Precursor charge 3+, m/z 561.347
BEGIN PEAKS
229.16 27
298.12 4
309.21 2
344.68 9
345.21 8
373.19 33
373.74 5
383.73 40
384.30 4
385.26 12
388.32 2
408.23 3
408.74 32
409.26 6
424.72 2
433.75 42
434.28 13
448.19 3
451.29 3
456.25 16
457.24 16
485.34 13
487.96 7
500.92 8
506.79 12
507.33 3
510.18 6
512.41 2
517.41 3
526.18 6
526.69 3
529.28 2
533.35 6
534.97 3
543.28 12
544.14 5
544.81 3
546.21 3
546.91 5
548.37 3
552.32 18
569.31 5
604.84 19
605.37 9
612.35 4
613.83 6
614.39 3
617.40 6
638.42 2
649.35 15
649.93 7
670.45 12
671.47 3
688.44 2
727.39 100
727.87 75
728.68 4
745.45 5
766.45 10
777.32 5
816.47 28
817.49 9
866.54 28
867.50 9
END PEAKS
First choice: [TMTpro]-AGLAAGAPVTLARPL
Certainty: high, 99%
Formula: C70[13C]7H133N19[15N]2O20
Calculated monoisotopic mass: 1681.0211 Da
Intensity explained: 58%
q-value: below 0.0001
From protein: Myo-inositol 2-dehydrogenase (KY5_0161c, A0A291Q0G0)
Taxon: Streptomyces formicae
Precursor neutral mass: 1681.019 Da
Order not fixed by the main ion series: A1-A4, P8-V9, T10-L11, P14-L15
Annotated peaks:
y2	229.16
b5++	344.68
b6++	373.19
y3	385.26
b7++	408.74
y8++	433.75
y4	456.25
b9++	506.79
y11++	533.35
y5-NH3	552.32
b11-H2O++	604.84
b4	617.40
b12++	649.35
y6	670.45
y6 M+1	671.47
b5	688.44
b13++	727.39
b6	745.45
b7	816.47
b7 M+1	817.49
y8	866.54
y8 M+1	867.50

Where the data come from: Origin (species): Streptomyces formicae. Conditions of this sample: material: whole-cell biomass; medium: SFM agar; time: 5 days growth. The proteins had been digested by trypsin. Instrument: Orbitrap Eclipse (fragmentation by CID). The fragment scans are low resolution (about ±0.5 m/z).